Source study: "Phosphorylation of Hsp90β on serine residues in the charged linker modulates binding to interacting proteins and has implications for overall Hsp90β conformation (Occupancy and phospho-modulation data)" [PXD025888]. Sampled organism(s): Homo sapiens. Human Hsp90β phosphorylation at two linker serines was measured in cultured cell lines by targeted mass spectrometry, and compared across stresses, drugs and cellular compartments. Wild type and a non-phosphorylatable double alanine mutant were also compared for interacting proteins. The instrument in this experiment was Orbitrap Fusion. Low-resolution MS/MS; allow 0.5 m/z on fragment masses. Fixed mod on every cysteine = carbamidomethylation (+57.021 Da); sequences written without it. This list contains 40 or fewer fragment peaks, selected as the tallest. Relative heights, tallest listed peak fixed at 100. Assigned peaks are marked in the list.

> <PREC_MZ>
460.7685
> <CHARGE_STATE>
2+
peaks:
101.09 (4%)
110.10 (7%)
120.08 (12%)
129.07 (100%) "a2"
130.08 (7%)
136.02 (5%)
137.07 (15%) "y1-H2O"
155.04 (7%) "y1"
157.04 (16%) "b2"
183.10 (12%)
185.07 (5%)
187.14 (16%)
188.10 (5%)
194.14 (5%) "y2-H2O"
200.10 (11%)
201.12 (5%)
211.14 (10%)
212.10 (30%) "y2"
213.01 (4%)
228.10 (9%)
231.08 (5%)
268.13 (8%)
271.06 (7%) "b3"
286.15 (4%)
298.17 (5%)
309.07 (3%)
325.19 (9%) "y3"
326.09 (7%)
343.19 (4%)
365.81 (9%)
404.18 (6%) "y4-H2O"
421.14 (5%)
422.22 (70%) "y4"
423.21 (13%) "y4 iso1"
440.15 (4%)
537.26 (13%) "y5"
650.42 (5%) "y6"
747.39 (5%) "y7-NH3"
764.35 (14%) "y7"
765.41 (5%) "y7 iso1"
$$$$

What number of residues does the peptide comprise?
It contains 9 residues.

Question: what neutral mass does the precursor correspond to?
In daltons, 919.522, from (m/z − 1.00728) × 2.

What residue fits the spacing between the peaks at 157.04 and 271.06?
Observed 114.02, residue mass 114.04, matched to asparagine (N).

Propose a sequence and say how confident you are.
  GVNLDPLGK[Label:13C(6)15N(2)]	firm, 99%

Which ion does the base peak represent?
m/z 129.07 corresponds to a2, i.e. the first 2 residues (GV), charge 1+, minus CO.